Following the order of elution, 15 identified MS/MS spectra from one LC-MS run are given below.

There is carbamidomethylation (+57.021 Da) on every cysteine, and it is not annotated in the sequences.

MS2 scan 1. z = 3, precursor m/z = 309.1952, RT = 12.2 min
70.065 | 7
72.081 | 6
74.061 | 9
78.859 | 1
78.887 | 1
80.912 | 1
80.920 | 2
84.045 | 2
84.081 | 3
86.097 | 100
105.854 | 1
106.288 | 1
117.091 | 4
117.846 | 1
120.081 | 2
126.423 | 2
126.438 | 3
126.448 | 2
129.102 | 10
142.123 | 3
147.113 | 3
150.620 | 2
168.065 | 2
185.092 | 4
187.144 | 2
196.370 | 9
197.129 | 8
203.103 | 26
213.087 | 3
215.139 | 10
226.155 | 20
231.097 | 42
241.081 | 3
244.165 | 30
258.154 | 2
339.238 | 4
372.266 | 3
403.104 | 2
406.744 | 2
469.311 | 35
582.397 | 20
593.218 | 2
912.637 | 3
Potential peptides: {"LTELPKPK": "99%"}
Elemental formula: C43H76N10O12; From protein: Uncharacterized protein (SMACR_08461, A0A8S8ZEN4); Precursor neutral mass: 924.564 Da
Interpreted peaks:
m/z 70.065: imm. P
m/z 74.061: y1^2
m/z 84.045: imm. E-H2O
m/z 84.081: imm. K-NH3
m/z 86.097: imm. L/I
m/z 129.102: y1-H2O
m/z 147.113: y1
m/z 187.144: a2
m/z 197.129: b2-H2O
m/z 203.103: int. TE-CO
m/z 213.087: int. TE-H2O
m/z 215.139: b2
m/z 226.155: y2-H2O
m/z 231.097: int. TE
m/z 244.165: y2
m/z 339.238: int. LPK
m/z 372.266: y3
m/z 406.744: y7^2
m/z 469.311: y4
m/z 582.397: y5

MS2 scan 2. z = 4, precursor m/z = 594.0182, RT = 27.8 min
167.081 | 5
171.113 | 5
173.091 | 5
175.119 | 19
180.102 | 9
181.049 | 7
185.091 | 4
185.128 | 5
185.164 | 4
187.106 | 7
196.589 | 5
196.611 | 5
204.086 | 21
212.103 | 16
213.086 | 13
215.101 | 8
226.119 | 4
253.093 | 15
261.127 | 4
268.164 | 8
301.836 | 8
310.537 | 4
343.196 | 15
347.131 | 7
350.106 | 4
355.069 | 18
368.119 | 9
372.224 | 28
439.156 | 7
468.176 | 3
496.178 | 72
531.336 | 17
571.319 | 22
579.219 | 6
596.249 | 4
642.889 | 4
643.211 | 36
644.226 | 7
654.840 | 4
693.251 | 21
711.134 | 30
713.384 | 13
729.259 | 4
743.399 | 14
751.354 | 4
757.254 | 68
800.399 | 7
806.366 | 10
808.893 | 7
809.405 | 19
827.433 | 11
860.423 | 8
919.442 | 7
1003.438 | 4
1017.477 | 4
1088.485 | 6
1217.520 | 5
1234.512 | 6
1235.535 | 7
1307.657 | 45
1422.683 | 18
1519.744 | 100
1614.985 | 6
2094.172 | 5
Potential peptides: {"HDDAGM(ox)NPPDTSFQPTDTVRR": "99%"}
Elemental formula: C97H149N31O37S; From protein: Calcium permease (SMACR_04124, A0A8S8ZGD2); Precursor neutral mass: 2372.044 Da
Interpreted peaks:
m/z 175.119: y1
m/z 185.091: int. PD-CO
m/z 212.103: int. NP
m/z 213.086: int. PD
m/z 226.119: int. QP
m/z 253.093: b2
m/z 350.106: b3-H2O
m/z 368.119: b3
m/z 439.156: b4
m/z 496.178: b5
m/z 531.336: y4
m/z 643.211: b6
m/z 729.259: a7
m/z 757.254: b7
m/z 800.399: y14-NH3^2
m/z 808.893: y14^2
m/z 827.433: y7-NH3
m/z 1307.657: y11
m/z 1422.683: y12
m/z 1519.744: y13

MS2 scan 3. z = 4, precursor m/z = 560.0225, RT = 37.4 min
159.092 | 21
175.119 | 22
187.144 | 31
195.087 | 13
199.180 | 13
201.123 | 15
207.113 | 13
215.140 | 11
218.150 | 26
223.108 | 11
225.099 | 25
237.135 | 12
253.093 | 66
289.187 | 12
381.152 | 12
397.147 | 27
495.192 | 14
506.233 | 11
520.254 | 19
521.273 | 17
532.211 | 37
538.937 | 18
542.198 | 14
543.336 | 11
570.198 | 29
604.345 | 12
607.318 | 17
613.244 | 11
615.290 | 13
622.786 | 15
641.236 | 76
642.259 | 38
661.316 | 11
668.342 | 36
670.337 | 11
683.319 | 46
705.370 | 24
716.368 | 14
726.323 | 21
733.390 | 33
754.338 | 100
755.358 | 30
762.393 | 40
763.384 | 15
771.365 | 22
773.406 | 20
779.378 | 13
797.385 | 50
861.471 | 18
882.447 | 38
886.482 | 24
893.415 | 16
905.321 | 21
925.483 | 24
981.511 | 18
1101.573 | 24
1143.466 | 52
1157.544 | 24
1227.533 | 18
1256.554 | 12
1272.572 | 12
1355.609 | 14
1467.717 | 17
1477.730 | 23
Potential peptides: {"DHQNFKEEDIVKAYCAAAK": "99%"}
Elemental formula: C97H149N27O32S; From protein: Uncharacterized protein (SMACR_07978, A0A8S8ZTL5); Precursor neutral mass: 2236.061 Da
Interpreted peaks:
m/z 201.123: y2-NH3
m/z 218.150: y2
m/z 225.099: a2
m/z 253.093: b2
m/z 289.187: y3
m/z 381.152: b3
m/z 495.192: b4
m/z 520.254: y5
m/z 642.259: b5
m/z 661.316: y12-NH3^2
m/z 683.319: y6
m/z 882.447: y8
m/z 981.511: y9
m/z 1143.466: b9
m/z 1256.554: b10
m/z 1355.609: b11
m/z 1467.717: y13

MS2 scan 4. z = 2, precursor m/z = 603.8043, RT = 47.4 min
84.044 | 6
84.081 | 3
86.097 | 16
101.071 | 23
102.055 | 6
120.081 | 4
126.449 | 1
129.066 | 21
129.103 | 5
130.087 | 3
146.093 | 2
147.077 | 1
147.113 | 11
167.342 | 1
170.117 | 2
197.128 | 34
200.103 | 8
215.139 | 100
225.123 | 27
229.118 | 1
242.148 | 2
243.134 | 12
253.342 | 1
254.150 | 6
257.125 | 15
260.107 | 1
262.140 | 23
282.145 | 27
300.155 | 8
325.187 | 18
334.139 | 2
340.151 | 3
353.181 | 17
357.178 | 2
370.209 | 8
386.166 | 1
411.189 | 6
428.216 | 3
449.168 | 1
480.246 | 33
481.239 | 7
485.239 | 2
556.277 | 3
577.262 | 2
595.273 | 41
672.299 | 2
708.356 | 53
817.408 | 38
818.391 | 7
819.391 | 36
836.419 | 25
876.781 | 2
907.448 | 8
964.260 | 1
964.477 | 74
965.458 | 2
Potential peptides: {"EIGAQLDAFDK": "99%"}
Elemental formula: C53H83N13O19; From protein: Presequence protease, mitochondrial (SMACR_03968, A0A8S9A362); Precursor neutral mass: 1205.594 Da
Interpreted peaks:
m/z 84.044: imm. E-H2O
m/z 84.081: imm. K-NH3
m/z 86.097: imm. L/I
m/z 101.071: imm. Q
m/z 102.055: a1
m/z 120.081: imm. F
m/z 129.066: int. GA
m/z 129.103: y1-H2O
m/z 130.087: y1-NH3
m/z 147.113: y1
m/z 200.103: int. AQ
m/z 215.139: a2
m/z 225.123: b2-H2O
m/z 229.118: int. LD
m/z 242.148: int. QL
m/z 243.134: b2
m/z 257.125: int. GAQ
m/z 262.140: y2
m/z 282.145: b3-H2O
m/z 300.155: b3
m/z 334.139: int. DAF
m/z 353.181: b4-H2O
m/z 357.178: int. QLD
m/z 370.209: int. IGAQ
m/z 428.216: int. AQLD
m/z 449.168: int. DAFD
m/z 480.246: y4
m/z 481.239: b5-H2O
m/z 577.262: y5-H2O
m/z 595.273: y5
m/z 708.356: y6
m/z 819.391: y7-NH3
m/z 836.419: y7
m/z 907.448: y8
m/z 964.477: y9

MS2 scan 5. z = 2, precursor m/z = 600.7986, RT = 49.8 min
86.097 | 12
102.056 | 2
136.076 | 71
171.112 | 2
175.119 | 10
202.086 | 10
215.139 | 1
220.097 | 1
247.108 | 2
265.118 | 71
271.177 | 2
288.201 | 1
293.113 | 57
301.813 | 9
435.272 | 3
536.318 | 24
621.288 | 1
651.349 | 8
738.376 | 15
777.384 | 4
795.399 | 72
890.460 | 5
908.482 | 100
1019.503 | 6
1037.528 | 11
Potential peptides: {"YELGSDTFIR": "99%"}
Elemental formula: C54H81N13O18; From protein: PCI domain-containing protein (SMACR_02340, A0A8S8ZYV4); Precursor neutral mass: 1199.583 Da
Interpreted peaks:
m/z 86.097: imm. L/I
m/z 102.056: imm. E
m/z 136.076: imm. Y
m/z 171.112: int. LG
m/z 175.119: y1
m/z 265.118: a2
m/z 271.177: y2-NH3
m/z 288.201: y2
m/z 293.113: b2
m/z 435.272: y3
m/z 536.318: y4
m/z 651.349: y5
m/z 738.376: y6
m/z 777.384: y7-H2O
m/z 795.399: y7
m/z 908.482: y8
m/z 1037.528: y9

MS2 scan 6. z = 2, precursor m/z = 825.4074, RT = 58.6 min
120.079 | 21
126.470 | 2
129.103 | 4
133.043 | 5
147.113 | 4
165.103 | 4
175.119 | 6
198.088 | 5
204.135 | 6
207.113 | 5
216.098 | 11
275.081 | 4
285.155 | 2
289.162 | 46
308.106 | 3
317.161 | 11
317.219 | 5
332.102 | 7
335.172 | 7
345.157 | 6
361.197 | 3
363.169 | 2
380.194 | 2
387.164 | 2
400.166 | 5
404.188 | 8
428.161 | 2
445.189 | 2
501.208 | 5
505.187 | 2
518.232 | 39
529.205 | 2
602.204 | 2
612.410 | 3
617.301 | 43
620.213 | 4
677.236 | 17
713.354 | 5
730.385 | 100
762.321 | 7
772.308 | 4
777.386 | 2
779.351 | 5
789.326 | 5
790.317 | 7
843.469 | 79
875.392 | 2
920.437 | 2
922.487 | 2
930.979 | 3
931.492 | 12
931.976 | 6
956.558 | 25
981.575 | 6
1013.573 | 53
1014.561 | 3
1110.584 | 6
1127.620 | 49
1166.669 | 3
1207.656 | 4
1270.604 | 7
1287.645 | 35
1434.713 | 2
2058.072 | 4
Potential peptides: {"AGSFCNGLILVNDGGR": "99%"}
Elemental formula: C69H112N22O23S; From protein: Uncharacterized protein (SMACR_09397, A0A8S8ZFY6); Precursor neutral mass: 1648.800 Da
Interpreted peaks:
m/z 120.079: imm. F
m/z 133.043: imm. C(cam)
m/z 175.119: y1
m/z 198.088: b3-H2O
m/z 216.098: b3
m/z 275.081: int. CN
m/z 285.155: int. NGL
m/z 289.162: y3
m/z 308.106: int. FC
m/z 332.102: int. CNG
m/z 335.172: a4
m/z 345.157: b4-H2O
m/z 363.169: b4
m/z 387.164: y4-NH3
m/z 404.188: y4
m/z 445.189: int. CNGL
m/z 501.208: y5-NH3
m/z 505.187: b5-H2O
m/z 518.232: y5
m/z 617.301: y6
m/z 620.213: b6-NH3
m/z 677.236: b7-NH3
m/z 713.354: y7-NH3
m/z 730.385: y7
m/z 789.326: b8-H2O
m/z 790.317: b8-NH3
m/z 843.469: y8
m/z 920.437: b9
m/z 956.558: y9
m/z 1013.573: y10
m/z 1110.584: y11-NH3
m/z 1127.620: y11
m/z 1287.645: y12
m/z 1434.713: y13

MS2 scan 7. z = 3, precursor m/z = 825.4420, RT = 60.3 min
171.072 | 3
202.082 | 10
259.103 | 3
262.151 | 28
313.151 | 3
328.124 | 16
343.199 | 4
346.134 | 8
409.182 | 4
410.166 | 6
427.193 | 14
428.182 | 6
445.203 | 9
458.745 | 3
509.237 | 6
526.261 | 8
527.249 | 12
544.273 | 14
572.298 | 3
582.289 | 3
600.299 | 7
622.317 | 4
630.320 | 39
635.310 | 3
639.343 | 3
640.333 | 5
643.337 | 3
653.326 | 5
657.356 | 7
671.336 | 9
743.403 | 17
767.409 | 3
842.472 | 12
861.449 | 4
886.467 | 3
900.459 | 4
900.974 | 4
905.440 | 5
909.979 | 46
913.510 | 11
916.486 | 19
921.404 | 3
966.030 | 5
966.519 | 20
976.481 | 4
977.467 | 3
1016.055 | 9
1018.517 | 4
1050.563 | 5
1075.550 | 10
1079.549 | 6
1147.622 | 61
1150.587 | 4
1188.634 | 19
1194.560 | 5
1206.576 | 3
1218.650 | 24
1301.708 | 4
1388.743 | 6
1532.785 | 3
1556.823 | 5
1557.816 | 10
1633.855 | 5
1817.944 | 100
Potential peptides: {"NSGSVVIPSTGSGIAPHAVLPGVDSR": "99%"}
Elemental formula: C106H176N32O36; From protein: Mid2 domain-containing protein (SMACR_04286, A0A8S8ZYD0); Precursor neutral mass: 2473.304 Da
Interpreted peaks:
m/z 202.082: b2
m/z 259.103: b3
m/z 262.151: y2
m/z 328.124: b4-H2O
m/z 343.199: int. GSVV
m/z 346.134: b4
m/z 427.193: b5-H2O
m/z 428.182: b5-NH3
m/z 445.203: b5
m/z 526.261: b6-H2O
m/z 527.249: b6-NH3
m/z 544.273: b6
m/z 630.320: y6
m/z 639.343: b7-H2O
m/z 640.333: b7-NH3
m/z 657.356: b7
m/z 743.403: y7
m/z 842.472: y8
m/z 900.459: y19-H2O^2
m/z 900.974: y19-NH3^2
m/z 913.510: y9
m/z 966.030: y20^2
m/z 1050.563: y10
m/z 1147.622: y11
m/z 1150.587: b25^2
m/z 1218.650: y12
m/z 1388.743: y14
m/z 1633.855: y17
m/z 1817.944: y19

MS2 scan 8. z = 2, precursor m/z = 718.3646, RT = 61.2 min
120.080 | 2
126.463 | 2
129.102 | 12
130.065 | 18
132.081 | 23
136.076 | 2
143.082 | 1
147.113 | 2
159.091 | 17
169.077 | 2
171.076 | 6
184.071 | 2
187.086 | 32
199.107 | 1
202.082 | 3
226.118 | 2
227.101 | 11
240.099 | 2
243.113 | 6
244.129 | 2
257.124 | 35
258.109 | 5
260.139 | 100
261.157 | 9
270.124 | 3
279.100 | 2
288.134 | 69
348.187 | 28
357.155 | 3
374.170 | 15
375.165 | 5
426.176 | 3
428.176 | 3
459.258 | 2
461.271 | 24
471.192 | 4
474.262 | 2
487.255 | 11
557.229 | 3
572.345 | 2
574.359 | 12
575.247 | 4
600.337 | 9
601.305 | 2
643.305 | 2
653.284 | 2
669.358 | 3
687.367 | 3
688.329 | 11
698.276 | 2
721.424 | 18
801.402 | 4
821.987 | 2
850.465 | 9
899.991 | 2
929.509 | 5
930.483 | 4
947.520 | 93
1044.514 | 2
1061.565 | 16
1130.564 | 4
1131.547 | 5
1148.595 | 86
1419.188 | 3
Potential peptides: {"TWSNPEFLLSNK": "99%"}
Elemental formula: C66H98N16O20; From protein: Uncharacterized protein (SMACR_02786, A0A8S9A0Z6); Precursor neutral mass: 1434.715 Da
Interpreted peaks:
m/z 120.080: imm. F
m/z 129.102: y1-H2O
m/z 147.113: y1
m/z 159.091: imm. W
m/z 184.071: int. SN-H2O
m/z 199.107: int. PE-CO
m/z 202.082: int. SN
m/z 227.101: int. PE
m/z 244.129: y2-NH3
m/z 260.139: a2
m/z 261.157: y2
m/z 270.124: b2-H2O
m/z 288.134: b2
m/z 348.187: y3
m/z 357.155: b3-H2O
m/z 374.170: int. PEF
m/z 375.165: b3
m/z 428.176: int. SNPE
m/z 461.271: y4
m/z 474.262: y8^2
m/z 487.255: int. PEFL
m/z 574.359: y5
m/z 600.337: int. PEFLL
m/z 687.367: int. PEFLLS
m/z 698.276: b6-NH3
m/z 721.424: y6
m/z 850.465: y7
m/z 929.509: y8-H2O
m/z 930.483: y8-NH3
m/z 947.520: y8
m/z 1061.565: y9
m/z 1148.595: y10

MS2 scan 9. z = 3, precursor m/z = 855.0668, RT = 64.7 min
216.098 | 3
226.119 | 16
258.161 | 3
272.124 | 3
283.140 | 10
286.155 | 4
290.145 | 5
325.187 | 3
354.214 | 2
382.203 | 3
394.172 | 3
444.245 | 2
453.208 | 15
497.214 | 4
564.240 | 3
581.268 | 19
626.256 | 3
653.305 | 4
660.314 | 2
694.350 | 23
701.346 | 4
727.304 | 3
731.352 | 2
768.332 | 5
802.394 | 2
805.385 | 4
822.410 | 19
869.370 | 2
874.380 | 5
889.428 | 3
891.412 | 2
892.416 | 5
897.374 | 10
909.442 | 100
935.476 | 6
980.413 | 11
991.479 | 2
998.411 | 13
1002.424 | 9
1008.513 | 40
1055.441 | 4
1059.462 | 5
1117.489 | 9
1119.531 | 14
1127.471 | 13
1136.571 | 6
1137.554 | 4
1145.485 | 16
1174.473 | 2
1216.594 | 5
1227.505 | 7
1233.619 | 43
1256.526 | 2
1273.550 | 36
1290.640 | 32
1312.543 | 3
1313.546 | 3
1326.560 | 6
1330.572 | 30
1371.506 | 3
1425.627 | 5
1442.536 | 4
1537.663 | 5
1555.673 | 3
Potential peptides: {"VGDPFHDETFQGPQVSQLQYDR": "99%"}
Elemental formula: C113H163N31O38; From protein: Aldehyde dehydrogenase (SMACR_08869, A0A8S8ZEQ2); Precursor neutral mass: 2562.179 Da
Interpreted peaks:
m/z 216.098: int. SQ
m/z 226.119: int. PQ
m/z 272.124: b3
m/z 283.140: int. QGP
m/z 290.145: y2
m/z 325.187: int. PQV
m/z 453.208: y3
m/z 497.214: int. DPFH
m/z 564.240: y4-NH3
m/z 581.268: y4
m/z 626.256: int. PFHDE
m/z 653.305: b6
m/z 694.350: y5
m/z 701.346: y12-NH3^2
m/z 727.304: int. PFHDET
m/z 768.332: b7
m/z 805.385: y6-NH3
m/z 822.410: y6
m/z 889.428: y15-H2O^2
m/z 892.416: y7-NH3
m/z 897.374: b8
m/z 909.442: y7
m/z 980.413: b9-H2O
m/z 991.479: y8-NH3
m/z 998.411: b9
m/z 1008.513: y8
m/z 1117.489: a10
m/z 1119.531: y9-NH3
m/z 1127.471: b10-H2O
m/z 1136.571: y9
m/z 1145.485: b10
m/z 1216.594: y10-NH3
m/z 1233.619: y10
m/z 1256.526: b11-NH3
m/z 1273.550: b11
m/z 1290.640: y11
m/z 1312.543: b12-H2O
m/z 1313.546: b12-NH3
m/z 1330.572: b12
m/z 1537.663: b14-H2O
m/z 1555.673: b14

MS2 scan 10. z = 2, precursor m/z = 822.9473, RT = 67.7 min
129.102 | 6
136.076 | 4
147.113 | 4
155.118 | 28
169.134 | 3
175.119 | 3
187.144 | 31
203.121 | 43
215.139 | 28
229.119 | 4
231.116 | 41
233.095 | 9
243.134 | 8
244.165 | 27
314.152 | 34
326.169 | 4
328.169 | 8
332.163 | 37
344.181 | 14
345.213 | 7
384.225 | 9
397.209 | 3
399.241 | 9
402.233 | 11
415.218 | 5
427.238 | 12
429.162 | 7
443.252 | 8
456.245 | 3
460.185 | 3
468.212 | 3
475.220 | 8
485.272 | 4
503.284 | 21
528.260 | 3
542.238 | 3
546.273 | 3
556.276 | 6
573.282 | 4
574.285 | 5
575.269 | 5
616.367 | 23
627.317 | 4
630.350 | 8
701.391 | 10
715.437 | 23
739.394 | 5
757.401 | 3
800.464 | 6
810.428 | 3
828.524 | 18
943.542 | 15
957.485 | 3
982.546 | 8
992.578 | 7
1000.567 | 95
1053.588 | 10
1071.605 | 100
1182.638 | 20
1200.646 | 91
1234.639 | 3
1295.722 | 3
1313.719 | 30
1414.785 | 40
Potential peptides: {"VMTLEAGDIVLTGTPK": "99%"}
Elemental formula: C72H125N17O24S; From protein: Fumarylacetoacetase-like C-terminal domain-containing protein (SMACR_02997, A0A8S8ZZJ4); Precursor neutral mass: 1643.880 Da
Interpreted peaks:
m/z 129.102: y1-H2O
m/z 147.113: y1
m/z 187.144: int. TL-CO
m/z 203.121: a2
m/z 215.139: int. TL
m/z 229.119: int. DI
m/z 231.116: b2
m/z 233.095: int. MT
m/z 243.134: int. LE
m/z 244.165: y2
m/z 314.152: b3-H2O
m/z 326.169: int. TLE-H2O
m/z 332.163: b3
m/z 344.181: int. TLE
m/z 345.213: y3
m/z 384.225: y4-H2O
m/z 402.233: y4
m/z 415.218: int. TLEA
m/z 427.238: b4-H2O
m/z 475.220: int. MTLE
m/z 485.272: y5-H2O
m/z 503.284: y5
m/z 556.276: b5-H2O
m/z 574.285: b5
m/z 616.367: y6
m/z 627.317: b6-H2O
m/z 715.437: y7
m/z 828.524: y8
m/z 943.542: y9
m/z 982.546: y10-H2O
m/z 1000.567: y10
m/z 1053.588: y11-H2O
m/z 1071.605: y11
m/z 1182.638: y12-H2O
m/z 1200.646: y12
m/z 1295.722: y13-H2O
m/z 1313.719: y13
m/z 1414.785: y14

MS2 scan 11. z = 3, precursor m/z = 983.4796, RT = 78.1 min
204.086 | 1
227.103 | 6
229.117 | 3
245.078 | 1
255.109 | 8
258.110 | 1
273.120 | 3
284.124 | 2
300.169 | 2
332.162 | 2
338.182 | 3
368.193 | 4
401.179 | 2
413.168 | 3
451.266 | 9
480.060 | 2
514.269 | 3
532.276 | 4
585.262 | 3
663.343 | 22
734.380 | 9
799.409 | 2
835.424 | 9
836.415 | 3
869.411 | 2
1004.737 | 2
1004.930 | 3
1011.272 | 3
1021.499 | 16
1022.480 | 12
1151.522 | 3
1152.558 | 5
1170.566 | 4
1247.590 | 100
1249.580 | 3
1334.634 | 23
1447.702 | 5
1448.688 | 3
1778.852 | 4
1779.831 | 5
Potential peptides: {"NASISGGAASGPLSPSFLSPEGETAPDIYR": "90%"}
Elemental formula: C128H198N34O46; From protein: M protein repeat protein (SMACR_04017, A0A8S8ZKF5); Precursor neutral mass: 2947.417 Da
Interpreted peaks:
m/z 227.103: int. PE
m/z 229.117: int. DI
m/z 255.109: b3-H2O
m/z 273.120: b3
m/z 284.124: int. PEG
m/z 332.162: int. PSF
m/z 338.182: y2
m/z 368.193: b4-H2O
m/z 413.168: int. PEGE
m/z 451.266: y3
m/z 532.276: int. PSFLS
m/z 663.343: y5
m/z 734.380: y6
m/z 835.424: y7
m/z 1021.499: y9
m/z 1152.558: b14-H2O
m/z 1170.566: b14
m/z 1247.590: y11
m/z 1334.634: y12
m/z 1447.702: y13
m/z 1778.852: y16

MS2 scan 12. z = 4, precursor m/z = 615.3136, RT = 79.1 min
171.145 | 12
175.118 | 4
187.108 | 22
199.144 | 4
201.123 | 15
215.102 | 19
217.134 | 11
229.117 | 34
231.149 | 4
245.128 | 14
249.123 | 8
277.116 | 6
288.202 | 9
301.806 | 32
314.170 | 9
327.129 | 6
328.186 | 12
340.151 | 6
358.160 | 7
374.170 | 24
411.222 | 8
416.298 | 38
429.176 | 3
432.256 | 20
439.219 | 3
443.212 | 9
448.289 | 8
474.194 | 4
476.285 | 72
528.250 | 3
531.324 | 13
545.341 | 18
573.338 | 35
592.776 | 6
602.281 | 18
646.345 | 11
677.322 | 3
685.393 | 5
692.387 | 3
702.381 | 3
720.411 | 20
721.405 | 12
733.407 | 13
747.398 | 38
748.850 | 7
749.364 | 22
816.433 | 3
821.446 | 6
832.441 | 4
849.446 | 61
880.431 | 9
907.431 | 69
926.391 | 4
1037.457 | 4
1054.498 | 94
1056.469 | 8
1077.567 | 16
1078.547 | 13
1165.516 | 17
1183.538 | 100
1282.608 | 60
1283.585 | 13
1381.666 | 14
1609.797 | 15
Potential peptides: {"KVTFPFELDVVEFCTDDLRK": "99%"}
Elemental formula: C112H172N26O34S; From protein: Ubiquitin carboxyl-terminal hydrolase (SMACR_06800, A0A8S8ZPZ3); Precursor neutral mass: 2457.225 Da
Interpreted peaks:
m/z 187.108: int. DV-CO
m/z 199.144: int. VV
m/z 201.123: int. VT
m/z 215.102: int. DV
m/z 217.134: int. FP-CO
m/z 229.117: int. LD
m/z 245.128: int. FP
m/z 249.123: int. TF
m/z 277.116: int. FE
m/z 314.170: int. DVV
m/z 328.186: int. LDV
m/z 340.151: int. ELD-H2O
m/z 358.160: int. ELD
m/z 374.170: int. PFE
m/z 416.298: y3
m/z 443.212: int. DVVE
m/z 448.289: a4
m/z 476.285: b4
m/z 531.324: y4
m/z 545.341: a5
m/z 573.338: b5
m/z 602.281: int. PFELD
m/z 646.345: y5
m/z 720.411: b6
m/z 747.398: y6
m/z 748.850: y12^2
m/z 849.446: b7
m/z 907.431: y7
m/z 1037.457: y8-NH3
m/z 1054.498: y8
m/z 1077.567: b9
m/z 1165.516: y9-H2O
m/z 1183.538: y9
m/z 1282.608: y10
m/z 1381.666: y11
m/z 1609.797: y13

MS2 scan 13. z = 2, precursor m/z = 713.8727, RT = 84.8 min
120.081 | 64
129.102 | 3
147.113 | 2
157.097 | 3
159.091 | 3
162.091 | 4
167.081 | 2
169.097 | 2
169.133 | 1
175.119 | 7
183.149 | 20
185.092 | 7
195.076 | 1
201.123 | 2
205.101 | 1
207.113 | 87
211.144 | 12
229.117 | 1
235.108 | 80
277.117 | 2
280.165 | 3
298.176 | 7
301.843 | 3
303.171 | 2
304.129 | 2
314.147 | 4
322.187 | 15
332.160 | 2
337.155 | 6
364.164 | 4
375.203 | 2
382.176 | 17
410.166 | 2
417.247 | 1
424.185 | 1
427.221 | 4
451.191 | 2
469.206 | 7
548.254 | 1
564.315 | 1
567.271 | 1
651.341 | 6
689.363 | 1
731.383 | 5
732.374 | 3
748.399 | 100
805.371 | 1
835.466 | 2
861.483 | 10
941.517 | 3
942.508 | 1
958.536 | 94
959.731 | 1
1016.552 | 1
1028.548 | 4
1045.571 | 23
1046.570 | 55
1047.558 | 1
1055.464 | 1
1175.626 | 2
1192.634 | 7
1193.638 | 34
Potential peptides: {"SFFSPLPSLEFR": "99%"}
Elemental formula: C69H99N15O18; From protein: Cell division cycle protein 123 (SMACR_05332, A0A8S9A0F2); Precursor neutral mass: 1425.731 Da
Interpreted peaks:
m/z 120.081: imm. F
m/z 157.097: int. SP-CO
m/z 167.081: int. SP-H2O
m/z 175.119: y1
m/z 183.149: int. PL-CO
m/z 185.092: int. SP
m/z 201.123: int. SL
m/z 207.113: a2
m/z 211.144: int. PL
m/z 235.108: b2
m/z 277.117: int. EF
m/z 280.165: int. SPL-H2O
m/z 298.176: int. SPL
m/z 314.147: int. FSP-H2O
m/z 322.187: y2
m/z 332.160: int. FSP
m/z 364.164: b3-H2O
m/z 382.176: b3
m/z 427.221: int. PSLE
m/z 469.206: b4
m/z 548.254: b5-H2O
m/z 564.315: y4
m/z 651.341: y5
m/z 748.399: y6
m/z 861.483: y7
m/z 941.517: y8-NH3
m/z 958.536: y8
m/z 1028.548: y9-NH3
m/z 1045.571: y9
m/z 1192.634: y10

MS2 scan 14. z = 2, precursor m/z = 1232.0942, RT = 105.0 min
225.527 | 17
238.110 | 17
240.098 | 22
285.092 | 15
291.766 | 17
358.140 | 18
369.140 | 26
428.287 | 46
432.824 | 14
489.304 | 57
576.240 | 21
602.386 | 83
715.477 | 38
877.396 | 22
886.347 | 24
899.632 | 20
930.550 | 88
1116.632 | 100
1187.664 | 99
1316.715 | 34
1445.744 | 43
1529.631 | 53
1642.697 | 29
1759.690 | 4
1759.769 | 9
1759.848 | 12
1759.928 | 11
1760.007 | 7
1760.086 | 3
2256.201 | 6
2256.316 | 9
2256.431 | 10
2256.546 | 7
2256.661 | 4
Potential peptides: {"DGQGFAQQDAEEAWSQILTQLK": "90%"}
Elemental formula: C107H163N29O38; From protein: Ubiquitin carboxyl-terminal hydrolase (SMACR_06800, A0A8S8ZPZ3); Precursor neutral mass: 2462.174 Da
Interpreted peaks:
m/z 358.140: b4
m/z 489.304: y4
m/z 576.240: b6
m/z 602.386: y5
m/z 715.477: y6
m/z 930.550: y8
m/z 1116.632: y9
m/z 1187.664: y10
m/z 1316.715: y11
m/z 1445.744: y12

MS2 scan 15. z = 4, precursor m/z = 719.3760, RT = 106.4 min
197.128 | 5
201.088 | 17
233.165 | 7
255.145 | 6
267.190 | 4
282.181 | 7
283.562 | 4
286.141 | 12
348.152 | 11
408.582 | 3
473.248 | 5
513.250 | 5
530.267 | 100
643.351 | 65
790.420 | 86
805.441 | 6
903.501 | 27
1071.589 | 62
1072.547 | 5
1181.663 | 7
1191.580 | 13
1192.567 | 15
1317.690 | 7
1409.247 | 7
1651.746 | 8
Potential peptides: {"AEFFKPVWGEIDGLVDPALFIGNSPR": "90%"}
Elemental formula: C136H200N32O37; From protein: Adenylosuccinate lyase (SMACR_05360, A0A8S8ZNG2); Precursor neutral mass: 2873.475 Da
Interpreted peaks:
m/z 197.128: int. PV
m/z 201.088: b2
m/z 255.145: y2-NH3
m/z 282.181: int. PAL
m/z 286.141: int. IDG
m/z 348.152: b3
m/z 473.248: y4
m/z 530.267: y5
m/z 643.351: y6
m/z 790.420: y7
m/z 903.501: y8
m/z 1071.589: y10
m/z 1191.580: b10

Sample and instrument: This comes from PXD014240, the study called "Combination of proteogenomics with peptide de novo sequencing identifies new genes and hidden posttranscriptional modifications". Sample from Sordaria macrospora. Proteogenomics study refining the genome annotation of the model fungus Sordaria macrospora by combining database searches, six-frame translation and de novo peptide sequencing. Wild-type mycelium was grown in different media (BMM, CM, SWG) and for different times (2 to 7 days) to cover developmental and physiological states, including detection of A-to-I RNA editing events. Conditions of this sample: strain: R19027 (wild type); genotype: wild type; genome: PRJNA391581; material: mycelium; time: 7 days; medium: BMM liquid medium; method: trypsin digestion, pH 8. Protein digestion was performed with trypsin.